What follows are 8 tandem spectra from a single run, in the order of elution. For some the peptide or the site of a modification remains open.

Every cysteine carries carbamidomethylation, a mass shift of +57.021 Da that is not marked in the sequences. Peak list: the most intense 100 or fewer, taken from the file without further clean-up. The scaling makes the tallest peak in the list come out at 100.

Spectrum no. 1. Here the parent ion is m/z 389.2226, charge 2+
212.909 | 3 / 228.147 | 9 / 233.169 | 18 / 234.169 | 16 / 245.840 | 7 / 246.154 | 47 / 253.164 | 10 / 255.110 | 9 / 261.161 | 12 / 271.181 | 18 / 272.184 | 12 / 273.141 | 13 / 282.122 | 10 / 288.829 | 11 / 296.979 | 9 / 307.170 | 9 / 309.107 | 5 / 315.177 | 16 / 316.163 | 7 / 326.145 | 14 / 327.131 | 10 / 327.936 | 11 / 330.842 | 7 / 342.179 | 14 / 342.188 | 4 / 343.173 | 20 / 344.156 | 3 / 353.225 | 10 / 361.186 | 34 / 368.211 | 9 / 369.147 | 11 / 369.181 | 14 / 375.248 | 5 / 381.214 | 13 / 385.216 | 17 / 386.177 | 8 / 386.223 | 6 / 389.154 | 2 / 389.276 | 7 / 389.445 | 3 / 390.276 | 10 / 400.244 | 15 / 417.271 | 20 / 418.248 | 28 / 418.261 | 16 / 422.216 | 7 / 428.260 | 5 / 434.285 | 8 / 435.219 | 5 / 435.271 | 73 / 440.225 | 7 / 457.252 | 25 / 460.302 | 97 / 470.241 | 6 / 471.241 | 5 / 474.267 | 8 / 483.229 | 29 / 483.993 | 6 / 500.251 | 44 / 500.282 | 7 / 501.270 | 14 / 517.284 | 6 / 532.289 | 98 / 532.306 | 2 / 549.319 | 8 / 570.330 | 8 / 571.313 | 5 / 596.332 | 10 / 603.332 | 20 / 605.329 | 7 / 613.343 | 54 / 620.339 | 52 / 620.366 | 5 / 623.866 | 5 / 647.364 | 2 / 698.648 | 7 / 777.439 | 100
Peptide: not identified
Measured neutral mass: 776.431 Da

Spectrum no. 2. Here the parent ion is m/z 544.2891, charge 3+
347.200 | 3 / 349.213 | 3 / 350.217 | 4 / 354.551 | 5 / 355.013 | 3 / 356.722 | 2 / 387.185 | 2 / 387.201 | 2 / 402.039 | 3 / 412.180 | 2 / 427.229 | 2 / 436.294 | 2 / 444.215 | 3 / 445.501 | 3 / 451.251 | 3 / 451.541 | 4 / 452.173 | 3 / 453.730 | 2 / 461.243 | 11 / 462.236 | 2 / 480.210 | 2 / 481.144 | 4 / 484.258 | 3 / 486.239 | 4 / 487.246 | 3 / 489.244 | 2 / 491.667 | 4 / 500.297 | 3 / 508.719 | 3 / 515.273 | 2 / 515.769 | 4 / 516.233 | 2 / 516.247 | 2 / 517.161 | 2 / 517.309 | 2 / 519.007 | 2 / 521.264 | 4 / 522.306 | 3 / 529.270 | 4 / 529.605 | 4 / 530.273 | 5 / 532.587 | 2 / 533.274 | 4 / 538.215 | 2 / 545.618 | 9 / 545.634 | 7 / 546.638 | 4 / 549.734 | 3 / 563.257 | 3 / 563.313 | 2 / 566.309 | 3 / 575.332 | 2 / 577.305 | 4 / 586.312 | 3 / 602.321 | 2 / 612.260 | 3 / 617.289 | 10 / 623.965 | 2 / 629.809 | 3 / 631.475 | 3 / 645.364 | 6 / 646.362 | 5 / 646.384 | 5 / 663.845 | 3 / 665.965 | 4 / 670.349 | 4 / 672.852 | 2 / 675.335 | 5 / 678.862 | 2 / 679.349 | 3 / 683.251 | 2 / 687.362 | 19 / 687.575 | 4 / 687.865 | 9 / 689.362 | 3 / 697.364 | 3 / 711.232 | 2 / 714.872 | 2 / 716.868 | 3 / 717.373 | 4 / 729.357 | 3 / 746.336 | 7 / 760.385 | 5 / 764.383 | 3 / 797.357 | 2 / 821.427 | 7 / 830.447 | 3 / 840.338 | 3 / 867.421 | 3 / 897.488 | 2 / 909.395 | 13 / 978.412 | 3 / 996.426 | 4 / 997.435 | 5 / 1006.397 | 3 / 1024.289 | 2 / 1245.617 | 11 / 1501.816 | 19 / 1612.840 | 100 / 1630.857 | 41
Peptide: unassigned
Measured neutral mass: 1629.845 Da

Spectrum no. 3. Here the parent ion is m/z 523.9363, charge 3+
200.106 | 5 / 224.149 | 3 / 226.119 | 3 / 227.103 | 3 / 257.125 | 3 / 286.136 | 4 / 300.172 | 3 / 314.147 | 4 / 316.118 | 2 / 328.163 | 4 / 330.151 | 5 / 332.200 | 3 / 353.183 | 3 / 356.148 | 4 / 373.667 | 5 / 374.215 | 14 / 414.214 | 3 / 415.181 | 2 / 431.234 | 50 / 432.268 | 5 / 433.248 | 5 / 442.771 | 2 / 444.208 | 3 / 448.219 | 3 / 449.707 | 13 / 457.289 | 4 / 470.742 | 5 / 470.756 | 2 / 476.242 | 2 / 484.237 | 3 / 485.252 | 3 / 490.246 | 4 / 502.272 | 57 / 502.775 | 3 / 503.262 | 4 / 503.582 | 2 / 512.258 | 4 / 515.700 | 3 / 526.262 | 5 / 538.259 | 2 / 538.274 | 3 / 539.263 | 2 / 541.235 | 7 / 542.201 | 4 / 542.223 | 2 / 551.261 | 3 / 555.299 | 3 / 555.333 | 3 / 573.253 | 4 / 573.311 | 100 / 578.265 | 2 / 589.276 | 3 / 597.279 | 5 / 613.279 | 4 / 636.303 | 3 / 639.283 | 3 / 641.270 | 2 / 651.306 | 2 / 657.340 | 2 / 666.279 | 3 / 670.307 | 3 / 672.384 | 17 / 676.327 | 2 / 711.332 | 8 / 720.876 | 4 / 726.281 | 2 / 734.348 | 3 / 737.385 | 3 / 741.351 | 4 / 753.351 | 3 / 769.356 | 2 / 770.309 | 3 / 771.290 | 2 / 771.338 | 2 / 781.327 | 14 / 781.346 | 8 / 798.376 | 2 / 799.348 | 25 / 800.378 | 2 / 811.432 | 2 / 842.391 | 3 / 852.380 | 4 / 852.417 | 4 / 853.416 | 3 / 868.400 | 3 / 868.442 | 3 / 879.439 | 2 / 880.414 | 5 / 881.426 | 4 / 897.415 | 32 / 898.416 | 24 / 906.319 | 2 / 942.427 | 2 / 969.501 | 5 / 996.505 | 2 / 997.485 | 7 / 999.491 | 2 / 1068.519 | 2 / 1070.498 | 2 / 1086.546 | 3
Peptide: unassigned
Measured neutral mass: 1568.787 Da
Part of the spectrum fits: EKPQEGEVVAAGAGAR, charge 3, m/z 523.61; its peaks: y4 374.215, y5 431.234, y6 502.272, y7 573.311, y8 672.384, b9 996.505

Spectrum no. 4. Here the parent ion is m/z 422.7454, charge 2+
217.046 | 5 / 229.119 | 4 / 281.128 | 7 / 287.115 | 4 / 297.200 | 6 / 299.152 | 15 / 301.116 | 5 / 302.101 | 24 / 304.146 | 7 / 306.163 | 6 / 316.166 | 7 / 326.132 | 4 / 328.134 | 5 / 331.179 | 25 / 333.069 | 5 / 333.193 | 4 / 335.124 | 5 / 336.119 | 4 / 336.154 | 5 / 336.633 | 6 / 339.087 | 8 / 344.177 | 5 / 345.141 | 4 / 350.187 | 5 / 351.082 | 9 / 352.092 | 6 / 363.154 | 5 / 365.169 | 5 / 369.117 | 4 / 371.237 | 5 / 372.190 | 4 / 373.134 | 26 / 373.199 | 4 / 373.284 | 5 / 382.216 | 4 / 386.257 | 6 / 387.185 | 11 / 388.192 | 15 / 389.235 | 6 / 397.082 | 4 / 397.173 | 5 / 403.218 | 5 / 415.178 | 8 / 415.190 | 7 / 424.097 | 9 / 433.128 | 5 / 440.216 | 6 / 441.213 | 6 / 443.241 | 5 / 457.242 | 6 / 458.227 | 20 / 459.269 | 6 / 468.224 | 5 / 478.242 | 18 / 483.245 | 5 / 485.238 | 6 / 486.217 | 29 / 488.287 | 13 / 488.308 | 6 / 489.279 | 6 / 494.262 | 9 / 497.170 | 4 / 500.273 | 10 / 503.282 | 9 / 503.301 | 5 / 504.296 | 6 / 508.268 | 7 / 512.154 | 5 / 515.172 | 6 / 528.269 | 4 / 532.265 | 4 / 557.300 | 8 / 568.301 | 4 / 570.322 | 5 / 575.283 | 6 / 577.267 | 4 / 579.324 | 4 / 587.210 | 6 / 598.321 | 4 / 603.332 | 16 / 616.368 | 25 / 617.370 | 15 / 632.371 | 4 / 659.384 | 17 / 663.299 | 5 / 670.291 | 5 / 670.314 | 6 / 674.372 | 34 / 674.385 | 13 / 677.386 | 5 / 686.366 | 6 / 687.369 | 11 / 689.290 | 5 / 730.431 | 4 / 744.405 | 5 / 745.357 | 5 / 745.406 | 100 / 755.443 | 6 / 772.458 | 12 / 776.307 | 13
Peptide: unidentified
Measured neutral mass: 843.476 Da

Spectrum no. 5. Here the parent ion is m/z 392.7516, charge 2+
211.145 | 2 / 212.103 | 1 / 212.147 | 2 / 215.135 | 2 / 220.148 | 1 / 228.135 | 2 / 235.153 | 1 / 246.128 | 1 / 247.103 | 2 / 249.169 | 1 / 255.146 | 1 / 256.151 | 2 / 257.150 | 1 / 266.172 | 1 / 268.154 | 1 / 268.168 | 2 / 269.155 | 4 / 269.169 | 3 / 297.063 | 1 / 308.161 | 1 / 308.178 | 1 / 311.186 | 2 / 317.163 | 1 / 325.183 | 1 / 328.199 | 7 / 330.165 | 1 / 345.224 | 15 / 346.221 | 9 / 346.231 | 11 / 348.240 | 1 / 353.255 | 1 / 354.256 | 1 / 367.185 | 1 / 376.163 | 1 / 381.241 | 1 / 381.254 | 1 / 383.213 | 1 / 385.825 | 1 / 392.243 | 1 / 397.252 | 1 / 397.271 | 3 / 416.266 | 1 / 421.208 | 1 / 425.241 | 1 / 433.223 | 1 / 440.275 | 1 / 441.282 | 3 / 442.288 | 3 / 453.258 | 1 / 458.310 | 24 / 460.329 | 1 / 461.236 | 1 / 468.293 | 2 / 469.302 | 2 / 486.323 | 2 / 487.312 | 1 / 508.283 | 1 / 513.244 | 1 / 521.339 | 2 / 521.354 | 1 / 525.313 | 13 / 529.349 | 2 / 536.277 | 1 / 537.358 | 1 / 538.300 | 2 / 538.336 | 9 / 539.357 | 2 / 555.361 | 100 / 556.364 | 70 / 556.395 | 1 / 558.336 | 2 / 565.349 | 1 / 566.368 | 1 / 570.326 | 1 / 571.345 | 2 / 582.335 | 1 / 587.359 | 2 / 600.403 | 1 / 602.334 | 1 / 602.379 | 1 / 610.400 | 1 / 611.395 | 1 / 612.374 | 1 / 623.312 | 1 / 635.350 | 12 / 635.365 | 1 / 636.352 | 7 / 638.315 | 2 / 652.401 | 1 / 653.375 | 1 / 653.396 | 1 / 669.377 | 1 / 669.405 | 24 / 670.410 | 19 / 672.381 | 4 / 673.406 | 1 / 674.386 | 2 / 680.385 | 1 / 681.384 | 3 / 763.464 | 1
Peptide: none found
Measured neutral mass: 783.489 Da

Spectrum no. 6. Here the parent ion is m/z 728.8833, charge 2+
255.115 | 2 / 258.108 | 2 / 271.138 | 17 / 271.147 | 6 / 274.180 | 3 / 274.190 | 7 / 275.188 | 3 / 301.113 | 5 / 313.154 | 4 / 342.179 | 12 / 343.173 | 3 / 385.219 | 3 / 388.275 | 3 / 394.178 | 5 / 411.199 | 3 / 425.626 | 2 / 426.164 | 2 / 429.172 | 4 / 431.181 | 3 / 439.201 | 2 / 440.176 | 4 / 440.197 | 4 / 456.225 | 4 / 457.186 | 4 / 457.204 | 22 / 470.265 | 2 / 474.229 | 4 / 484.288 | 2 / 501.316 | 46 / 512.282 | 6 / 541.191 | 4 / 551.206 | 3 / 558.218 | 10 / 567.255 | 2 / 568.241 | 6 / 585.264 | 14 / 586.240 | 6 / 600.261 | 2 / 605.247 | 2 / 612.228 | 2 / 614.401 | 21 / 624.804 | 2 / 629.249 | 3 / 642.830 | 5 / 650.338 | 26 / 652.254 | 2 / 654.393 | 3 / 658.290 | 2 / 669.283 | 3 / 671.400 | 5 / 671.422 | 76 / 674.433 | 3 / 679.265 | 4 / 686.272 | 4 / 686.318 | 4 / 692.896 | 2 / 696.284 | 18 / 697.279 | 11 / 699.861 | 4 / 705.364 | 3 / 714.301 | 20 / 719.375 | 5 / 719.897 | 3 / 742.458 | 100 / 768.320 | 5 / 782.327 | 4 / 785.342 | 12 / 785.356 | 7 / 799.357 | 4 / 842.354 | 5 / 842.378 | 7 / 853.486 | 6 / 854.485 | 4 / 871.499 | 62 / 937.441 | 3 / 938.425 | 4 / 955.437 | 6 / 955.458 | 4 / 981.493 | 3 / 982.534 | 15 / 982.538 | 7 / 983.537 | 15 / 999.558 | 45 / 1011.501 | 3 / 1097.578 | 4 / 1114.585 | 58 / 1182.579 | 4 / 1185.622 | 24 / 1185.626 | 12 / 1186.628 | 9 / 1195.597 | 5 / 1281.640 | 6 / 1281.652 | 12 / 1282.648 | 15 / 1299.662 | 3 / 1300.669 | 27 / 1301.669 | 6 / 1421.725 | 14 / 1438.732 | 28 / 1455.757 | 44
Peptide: none found
Measured neutral mass: 1455.752 Da
Part of the spectrum fits: GVNADQEAGINIVR, charge 2, m/z 728.38; its peaks: b3 271.138, b4 342.179, b5 457.204, y4 501.316, b6 585.264, y5 614.401, y6 671.422, b7 714.301, y7 742.458, b8 785.342, y8 871.499, y9 999.558, y10 1114.585, b12 1182.579, y11 1185.622, b13 1281.640, y12 1299.662

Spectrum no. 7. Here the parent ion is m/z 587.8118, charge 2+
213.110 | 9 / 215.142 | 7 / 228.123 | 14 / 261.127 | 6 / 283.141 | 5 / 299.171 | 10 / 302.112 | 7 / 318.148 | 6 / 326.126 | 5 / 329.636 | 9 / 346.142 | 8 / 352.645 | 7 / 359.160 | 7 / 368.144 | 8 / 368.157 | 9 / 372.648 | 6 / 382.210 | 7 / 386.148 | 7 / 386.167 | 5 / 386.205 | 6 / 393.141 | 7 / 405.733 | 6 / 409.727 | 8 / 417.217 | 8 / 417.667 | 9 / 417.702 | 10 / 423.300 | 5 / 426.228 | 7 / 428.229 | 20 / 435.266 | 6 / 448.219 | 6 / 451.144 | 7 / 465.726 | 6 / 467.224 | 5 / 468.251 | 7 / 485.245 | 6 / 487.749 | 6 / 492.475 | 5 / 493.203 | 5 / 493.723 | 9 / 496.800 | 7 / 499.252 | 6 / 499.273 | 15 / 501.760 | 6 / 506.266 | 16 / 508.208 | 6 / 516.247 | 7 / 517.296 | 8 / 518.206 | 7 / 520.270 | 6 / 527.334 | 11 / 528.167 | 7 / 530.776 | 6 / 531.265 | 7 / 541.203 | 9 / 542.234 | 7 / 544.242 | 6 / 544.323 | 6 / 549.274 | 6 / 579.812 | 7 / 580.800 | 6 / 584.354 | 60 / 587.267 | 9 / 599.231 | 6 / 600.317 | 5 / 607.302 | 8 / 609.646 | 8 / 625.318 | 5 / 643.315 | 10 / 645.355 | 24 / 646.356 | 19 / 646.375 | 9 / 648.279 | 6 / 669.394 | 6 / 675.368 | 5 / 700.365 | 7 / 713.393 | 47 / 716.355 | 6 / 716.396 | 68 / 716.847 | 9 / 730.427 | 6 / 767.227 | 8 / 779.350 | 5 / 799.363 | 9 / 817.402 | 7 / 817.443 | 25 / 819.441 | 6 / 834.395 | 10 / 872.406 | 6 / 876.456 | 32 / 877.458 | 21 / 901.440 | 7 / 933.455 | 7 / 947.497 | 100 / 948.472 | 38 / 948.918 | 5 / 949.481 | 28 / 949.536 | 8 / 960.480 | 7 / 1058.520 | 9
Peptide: unidentified
Measured neutral mass: 1173.609 Da

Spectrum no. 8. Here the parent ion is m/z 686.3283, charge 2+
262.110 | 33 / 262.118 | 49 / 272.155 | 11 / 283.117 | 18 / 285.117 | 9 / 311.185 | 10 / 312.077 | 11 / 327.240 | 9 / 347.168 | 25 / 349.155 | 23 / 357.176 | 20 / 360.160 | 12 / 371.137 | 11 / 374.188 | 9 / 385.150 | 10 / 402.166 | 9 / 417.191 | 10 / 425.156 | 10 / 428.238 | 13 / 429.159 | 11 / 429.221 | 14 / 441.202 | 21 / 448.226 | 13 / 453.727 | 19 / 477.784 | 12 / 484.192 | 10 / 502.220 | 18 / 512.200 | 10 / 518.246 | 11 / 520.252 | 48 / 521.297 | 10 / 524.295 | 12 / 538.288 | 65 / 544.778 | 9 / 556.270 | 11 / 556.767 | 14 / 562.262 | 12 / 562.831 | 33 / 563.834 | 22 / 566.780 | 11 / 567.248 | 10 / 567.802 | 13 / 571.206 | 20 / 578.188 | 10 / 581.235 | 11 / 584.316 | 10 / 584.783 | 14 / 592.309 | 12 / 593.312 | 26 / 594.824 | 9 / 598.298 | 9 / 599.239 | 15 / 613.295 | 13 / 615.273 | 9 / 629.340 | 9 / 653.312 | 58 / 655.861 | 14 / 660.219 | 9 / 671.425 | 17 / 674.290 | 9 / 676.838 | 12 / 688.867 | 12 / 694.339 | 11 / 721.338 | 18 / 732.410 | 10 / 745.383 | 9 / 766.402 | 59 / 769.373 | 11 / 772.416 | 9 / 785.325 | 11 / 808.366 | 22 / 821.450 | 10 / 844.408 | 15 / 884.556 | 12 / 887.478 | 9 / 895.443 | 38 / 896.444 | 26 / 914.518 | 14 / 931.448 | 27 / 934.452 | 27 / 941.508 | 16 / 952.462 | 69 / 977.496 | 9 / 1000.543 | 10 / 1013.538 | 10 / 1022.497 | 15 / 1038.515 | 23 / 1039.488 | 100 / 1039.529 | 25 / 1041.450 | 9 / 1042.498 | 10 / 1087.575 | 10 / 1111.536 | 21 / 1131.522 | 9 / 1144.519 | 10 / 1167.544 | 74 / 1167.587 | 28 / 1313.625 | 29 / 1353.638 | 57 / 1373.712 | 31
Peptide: unassigned
Measured neutral mass: 1370.642 Da

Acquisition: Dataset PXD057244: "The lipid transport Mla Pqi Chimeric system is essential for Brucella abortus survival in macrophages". The sample derives from Brucella abortus. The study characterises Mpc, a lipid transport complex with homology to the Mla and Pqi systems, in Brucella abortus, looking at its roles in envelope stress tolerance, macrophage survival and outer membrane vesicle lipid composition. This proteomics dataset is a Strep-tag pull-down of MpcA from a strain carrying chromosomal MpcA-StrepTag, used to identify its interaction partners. Cells lysed with DDM buffer and sonicated; avidin blocking; MpcA-StrepTag affinity purification on MagStrep XT beads; FASP tryptic digestion; LC-MS/MS on a timsTOF Pro. Sample details: material: cell lysate; extract: Strep-tag affinity pull-down of MpcA (MagStrep XT beads). Digestion protease: trypsin. The spectra were recorded on timsTOF Pro.